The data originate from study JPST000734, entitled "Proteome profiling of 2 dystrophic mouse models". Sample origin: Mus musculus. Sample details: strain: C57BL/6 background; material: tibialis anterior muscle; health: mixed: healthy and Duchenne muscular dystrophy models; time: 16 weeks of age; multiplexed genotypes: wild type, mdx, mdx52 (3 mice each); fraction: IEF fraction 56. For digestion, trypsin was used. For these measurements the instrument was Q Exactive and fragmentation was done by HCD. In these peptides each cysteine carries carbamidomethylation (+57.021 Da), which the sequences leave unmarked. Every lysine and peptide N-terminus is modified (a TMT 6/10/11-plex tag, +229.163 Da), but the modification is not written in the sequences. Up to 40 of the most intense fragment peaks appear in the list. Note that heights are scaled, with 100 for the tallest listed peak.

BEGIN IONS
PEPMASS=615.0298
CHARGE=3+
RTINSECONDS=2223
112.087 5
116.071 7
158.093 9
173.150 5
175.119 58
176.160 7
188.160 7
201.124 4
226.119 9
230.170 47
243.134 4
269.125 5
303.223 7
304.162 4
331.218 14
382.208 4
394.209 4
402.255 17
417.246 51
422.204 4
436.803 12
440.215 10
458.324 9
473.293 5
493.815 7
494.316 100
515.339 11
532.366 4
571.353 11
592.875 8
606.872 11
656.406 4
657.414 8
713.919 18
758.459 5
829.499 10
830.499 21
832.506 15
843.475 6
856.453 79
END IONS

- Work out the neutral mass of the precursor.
  It comes to 1842.068 Da, via (m/z − 1.00728) × 3.

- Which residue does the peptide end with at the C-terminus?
  R = arginine.

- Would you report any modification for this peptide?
  Negative.

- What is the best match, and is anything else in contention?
  TALKDPGAVDLER
ID confidence: 99%

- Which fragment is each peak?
  * 175.119 = y1
* 304.162 = y2
* 417.246 = y3
* 856.453 = y8
* 331.218 = b1
* 402.255 = b2
* 515.339 = b3
* 436.803 = b4^2
* 494.316 = b5^2
* 571.353 = b7^2
* 606.872 = b8^2
* 656.406 = b9^2
* 713.919 = b10^2
* 158.093 = y1-NH3
* 303.223 = a1
* 226.119 = int. PGA
* 243.134 = int. LE
* 440.215 = int. PGAVD
* 473.293 = int. KD
* 657.414 = int. ALKD
* 112.087 = R-NH3 immonium
* 230.170 = whole tag

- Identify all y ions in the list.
  y1, y2, y3 and y8.

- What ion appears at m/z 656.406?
  The peak at m/z 656.406 is b9^2: the first 9 residues (TALKDPGAV), charge 2+.

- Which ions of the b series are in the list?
  b1, b2, b3, b4, b5, b7, b8, b9 and b10.

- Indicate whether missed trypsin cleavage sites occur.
  The enzyme failed to cut after K4, giving a count of 1.